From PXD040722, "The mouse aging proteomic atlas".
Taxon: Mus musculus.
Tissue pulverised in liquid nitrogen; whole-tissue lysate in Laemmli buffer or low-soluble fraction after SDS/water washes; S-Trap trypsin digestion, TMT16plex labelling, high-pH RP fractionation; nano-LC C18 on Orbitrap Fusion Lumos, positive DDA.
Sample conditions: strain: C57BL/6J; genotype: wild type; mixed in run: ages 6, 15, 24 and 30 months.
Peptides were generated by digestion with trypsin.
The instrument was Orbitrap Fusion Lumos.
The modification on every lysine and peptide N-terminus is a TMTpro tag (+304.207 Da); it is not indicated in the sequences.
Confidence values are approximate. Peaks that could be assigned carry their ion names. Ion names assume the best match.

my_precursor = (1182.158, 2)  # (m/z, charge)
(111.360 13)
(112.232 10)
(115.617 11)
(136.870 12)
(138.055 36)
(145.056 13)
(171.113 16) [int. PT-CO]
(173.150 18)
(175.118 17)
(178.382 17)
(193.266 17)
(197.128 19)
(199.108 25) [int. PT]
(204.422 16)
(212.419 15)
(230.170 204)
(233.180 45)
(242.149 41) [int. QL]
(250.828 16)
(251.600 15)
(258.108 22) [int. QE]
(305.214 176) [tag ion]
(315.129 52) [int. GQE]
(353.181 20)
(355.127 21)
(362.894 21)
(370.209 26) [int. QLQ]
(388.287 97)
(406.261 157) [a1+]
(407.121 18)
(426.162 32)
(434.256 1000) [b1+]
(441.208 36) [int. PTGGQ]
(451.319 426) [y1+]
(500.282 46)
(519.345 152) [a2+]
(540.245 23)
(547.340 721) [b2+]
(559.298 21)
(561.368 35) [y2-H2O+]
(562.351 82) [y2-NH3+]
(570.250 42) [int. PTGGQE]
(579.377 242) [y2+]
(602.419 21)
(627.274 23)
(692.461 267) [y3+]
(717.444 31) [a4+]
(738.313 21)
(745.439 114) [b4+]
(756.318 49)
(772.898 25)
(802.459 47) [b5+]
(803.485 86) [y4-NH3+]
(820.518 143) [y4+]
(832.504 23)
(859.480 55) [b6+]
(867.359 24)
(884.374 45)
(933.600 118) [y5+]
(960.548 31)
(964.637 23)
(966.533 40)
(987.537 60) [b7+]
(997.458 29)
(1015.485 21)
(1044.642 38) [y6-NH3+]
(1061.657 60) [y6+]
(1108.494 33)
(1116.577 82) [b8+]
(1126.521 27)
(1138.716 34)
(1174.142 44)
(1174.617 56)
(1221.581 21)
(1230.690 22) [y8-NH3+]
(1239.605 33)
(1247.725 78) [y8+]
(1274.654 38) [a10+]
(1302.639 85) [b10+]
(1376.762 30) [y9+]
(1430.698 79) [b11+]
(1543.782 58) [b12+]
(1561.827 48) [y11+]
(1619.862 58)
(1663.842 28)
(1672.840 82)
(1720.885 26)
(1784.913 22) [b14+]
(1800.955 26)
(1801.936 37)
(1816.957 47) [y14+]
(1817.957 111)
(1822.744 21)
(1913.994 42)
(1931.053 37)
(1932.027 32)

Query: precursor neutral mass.
From (m/z − 1.00728) × 2 we get 2362.301 Da.

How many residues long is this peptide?
Number of residues: 16.

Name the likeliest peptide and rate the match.
ELPTGGQEGEQLQLQK
Estimated confidence: 0.99

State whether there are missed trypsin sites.
Zero missed sites.